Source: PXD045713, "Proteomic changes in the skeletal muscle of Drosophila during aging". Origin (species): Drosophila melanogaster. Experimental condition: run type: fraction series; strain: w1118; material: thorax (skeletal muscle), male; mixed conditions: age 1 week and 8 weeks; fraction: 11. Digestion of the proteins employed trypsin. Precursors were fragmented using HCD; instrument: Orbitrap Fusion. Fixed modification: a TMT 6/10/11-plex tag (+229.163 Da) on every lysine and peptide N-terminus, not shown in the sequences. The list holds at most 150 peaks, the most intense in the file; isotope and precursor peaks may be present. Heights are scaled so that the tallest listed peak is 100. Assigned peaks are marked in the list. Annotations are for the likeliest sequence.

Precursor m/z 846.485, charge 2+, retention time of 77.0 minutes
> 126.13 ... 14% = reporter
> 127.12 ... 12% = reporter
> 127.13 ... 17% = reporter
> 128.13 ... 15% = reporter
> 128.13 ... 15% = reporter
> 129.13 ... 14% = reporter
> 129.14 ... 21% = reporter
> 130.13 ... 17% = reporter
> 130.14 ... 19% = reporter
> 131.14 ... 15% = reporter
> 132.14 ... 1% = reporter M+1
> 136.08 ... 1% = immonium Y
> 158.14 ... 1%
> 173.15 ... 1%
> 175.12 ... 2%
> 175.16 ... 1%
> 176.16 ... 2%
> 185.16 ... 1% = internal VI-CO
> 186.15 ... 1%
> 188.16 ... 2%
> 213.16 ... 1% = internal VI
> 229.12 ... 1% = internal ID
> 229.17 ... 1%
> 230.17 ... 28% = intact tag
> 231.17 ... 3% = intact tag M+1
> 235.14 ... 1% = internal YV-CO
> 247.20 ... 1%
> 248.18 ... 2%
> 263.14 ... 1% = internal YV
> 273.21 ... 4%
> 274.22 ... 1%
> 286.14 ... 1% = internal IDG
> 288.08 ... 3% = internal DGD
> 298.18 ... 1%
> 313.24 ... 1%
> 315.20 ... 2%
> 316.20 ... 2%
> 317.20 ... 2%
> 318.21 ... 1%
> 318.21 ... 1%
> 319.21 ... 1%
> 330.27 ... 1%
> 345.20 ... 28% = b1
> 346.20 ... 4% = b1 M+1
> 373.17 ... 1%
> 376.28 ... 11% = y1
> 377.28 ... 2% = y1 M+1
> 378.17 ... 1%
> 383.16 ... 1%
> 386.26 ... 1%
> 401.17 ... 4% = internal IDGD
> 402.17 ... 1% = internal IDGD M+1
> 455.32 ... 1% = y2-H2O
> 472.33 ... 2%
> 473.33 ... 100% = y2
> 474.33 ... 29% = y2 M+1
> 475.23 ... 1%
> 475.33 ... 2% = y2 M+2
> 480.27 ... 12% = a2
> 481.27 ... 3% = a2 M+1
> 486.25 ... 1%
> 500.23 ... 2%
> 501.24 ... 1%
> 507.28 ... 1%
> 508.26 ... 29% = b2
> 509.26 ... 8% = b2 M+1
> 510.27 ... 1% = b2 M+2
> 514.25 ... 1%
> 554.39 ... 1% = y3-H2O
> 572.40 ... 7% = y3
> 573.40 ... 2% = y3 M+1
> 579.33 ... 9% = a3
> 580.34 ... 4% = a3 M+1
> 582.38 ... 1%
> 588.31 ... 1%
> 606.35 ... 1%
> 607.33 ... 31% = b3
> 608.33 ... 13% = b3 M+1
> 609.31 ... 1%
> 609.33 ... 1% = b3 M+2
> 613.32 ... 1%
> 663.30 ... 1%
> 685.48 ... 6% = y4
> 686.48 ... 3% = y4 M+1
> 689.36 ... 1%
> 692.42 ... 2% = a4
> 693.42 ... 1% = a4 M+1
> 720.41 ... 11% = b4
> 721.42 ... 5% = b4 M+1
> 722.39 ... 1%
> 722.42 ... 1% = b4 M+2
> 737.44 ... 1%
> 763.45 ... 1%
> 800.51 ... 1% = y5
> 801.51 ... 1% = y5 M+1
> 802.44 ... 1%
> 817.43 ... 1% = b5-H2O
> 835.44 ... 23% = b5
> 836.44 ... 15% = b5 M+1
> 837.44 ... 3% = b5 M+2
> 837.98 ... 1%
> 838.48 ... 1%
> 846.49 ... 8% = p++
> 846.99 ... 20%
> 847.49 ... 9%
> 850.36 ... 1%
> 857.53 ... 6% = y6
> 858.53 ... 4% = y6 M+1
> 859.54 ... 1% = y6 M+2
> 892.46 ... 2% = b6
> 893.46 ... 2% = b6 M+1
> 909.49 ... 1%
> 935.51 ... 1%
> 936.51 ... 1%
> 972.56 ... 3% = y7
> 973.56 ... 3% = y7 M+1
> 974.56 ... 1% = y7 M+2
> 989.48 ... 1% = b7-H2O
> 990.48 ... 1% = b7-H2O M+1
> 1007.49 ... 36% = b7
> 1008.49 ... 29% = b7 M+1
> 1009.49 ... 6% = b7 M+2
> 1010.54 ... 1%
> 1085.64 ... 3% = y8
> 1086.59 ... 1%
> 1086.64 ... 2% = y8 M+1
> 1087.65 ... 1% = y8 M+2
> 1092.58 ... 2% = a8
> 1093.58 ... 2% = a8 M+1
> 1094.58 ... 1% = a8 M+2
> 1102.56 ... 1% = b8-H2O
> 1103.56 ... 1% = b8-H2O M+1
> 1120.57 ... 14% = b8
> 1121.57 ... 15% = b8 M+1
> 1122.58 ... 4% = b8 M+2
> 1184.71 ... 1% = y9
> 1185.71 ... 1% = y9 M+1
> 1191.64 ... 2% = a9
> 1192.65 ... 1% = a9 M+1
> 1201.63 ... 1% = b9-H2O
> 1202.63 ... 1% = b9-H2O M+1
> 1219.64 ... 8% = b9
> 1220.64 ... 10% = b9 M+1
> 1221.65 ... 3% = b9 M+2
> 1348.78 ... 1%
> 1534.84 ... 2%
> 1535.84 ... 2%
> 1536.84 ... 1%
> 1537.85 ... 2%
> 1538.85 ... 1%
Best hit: DYVIDGDLVPK
ID confidence: fairly confident
Lower-ranked matches: DYVIDGDIVPK (doubtful)
Mods: only the fixed ones
Formula: C72[13C]8H128N14[15N]2O23
Explained intensity: 89%
Bond coverage: 10 of 10
Observed mass: 1690.955 Da
Stretches of unproven order: none